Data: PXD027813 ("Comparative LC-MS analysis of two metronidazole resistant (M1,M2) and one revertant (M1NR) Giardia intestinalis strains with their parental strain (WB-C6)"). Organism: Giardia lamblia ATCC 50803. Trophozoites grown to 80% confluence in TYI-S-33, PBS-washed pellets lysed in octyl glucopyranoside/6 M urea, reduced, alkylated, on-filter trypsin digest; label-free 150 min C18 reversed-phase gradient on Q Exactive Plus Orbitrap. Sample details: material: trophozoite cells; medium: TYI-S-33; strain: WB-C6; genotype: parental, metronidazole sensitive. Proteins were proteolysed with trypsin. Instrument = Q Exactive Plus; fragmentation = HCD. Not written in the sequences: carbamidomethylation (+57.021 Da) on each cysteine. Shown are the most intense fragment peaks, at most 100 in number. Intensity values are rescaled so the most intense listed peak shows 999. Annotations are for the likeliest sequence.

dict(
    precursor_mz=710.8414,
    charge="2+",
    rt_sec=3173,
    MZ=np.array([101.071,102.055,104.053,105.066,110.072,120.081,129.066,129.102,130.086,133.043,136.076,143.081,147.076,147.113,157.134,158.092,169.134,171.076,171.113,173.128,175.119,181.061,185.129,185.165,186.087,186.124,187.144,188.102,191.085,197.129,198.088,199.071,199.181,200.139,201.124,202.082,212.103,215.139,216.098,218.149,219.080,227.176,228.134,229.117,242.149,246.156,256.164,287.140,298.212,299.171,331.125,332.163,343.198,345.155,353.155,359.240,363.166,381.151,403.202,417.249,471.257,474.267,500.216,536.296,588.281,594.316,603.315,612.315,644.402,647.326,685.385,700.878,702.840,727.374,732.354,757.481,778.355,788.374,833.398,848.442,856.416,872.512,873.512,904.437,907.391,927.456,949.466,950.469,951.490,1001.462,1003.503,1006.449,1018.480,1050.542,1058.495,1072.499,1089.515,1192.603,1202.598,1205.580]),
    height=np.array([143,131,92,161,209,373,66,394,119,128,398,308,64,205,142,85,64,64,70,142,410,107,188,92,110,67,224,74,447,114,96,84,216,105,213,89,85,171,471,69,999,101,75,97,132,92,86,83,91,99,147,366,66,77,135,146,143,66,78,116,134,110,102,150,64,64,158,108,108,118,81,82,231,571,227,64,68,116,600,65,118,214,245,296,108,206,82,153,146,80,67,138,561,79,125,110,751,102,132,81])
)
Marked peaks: [(175.119, "y1 +R"), (246.156, "y2 +A"), (359.240, "y3 +I"), (474.267, "y4 +D"), (603.315, "y5 +E"), (732.354, "y6 +E"), (833.398, "y7 +T"), (904.437, "y8 +A"), (1018.480, "y9 +N"), (1089.515, "y10 +A"), (1202.598, "y11 +I"), (219.080, "b2 +SM"), (332.163, "b3 +I"), (403.202, "b4 +A"), (588.281, "b6 +NA"), (158.092, "y1-NH3"), (1001.462, "y9-NH3"), (1072.499, "y10-NH3"), (500.216, "b5-NH3"), (191.085, "a2"), (299.171, "int(IAN)"), (102.055, "imm. E"), (104.053, "imm. M")]
Possible identities:
- SMIANATEEDIAR (99%)
Molecular formula: C57H97N17O23S
Precursor mass error: +1.3 ppm
Matched intensity: 36%
Protein's organism: Giardia intestinalis
Cleavage: one end was not made by the enzyme
Residues the ladder does not order: S1-M2